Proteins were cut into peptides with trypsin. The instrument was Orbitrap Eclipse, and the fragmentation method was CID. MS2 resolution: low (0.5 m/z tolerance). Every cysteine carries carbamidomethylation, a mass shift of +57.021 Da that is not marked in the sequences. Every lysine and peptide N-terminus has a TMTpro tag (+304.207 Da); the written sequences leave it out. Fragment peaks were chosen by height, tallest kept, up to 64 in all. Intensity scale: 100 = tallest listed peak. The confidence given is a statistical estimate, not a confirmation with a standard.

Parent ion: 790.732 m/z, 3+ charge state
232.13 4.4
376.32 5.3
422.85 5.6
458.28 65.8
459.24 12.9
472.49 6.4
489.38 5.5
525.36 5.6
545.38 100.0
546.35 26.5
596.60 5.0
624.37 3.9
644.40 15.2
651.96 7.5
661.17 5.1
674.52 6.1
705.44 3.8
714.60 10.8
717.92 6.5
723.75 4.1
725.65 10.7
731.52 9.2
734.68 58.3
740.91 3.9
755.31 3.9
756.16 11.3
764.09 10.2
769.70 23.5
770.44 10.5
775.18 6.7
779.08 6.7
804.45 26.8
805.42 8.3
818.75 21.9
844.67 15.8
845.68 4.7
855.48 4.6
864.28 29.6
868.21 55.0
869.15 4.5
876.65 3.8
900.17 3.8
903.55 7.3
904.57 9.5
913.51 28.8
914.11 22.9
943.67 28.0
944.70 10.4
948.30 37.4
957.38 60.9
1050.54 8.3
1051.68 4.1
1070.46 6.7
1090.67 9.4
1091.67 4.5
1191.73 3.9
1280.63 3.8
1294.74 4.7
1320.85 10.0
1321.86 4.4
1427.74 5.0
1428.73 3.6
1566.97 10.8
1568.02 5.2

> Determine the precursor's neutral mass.
From (m/z − 1.00728) × 3 we get 2369.174 Da.

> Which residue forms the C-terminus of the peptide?
Residue: arginine (R).

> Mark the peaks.
232.13 y2 +GR, 458.28 y4 +PE, 545.38 y5 +S, 644.40 y6 +V, 804.45 y7 +C, 903.55 y8 +V, 1050.54 y9 +M[Oxidation], 1280.63 y11 +TE, 1427.74 y12 +M[Oxidation], 714.60 y12 2+, 764.09 y13 2+ +V, 376.32 b1 +A, 489.38 b2 +L, 674.52 b5 +GGA, 731.52 b6 +G, 844.67 b7 +L, 422.85 b7 2+, 943.67 b8 +V, 1090.67 b9 +M[Oxidation], 1191.73 b10 +T, 596.60 b10 2+, 1320.85 b11 +E, 661.17 b11 2+, 734.68 b12 2+ +M[Oxidation], 1566.97 b13 +V, 864.28 b14 2+ +C, 957.38 b16 2+ +VS, 705.44 y12-H2O 2+, 651.96 b11-H2O 2+, 725.65 b12-H2O 2+, 775.18 b13-H2O 2+, 948.30 b16-H2O 2+, 459.24 y4 iso1, 805.42 y7 iso1, 845.68 b7 iso1, 944.70 b8 iso1, 1051.68 y9 iso1, 1091.67 b9 iso1, 1321.86 b11 iso1, 1428.73 y12 iso1, 1568.02 b13 iso1

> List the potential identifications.
ALGGAGLVM[Oxidation]TEM[Oxidation]VCVSPEGR - 99%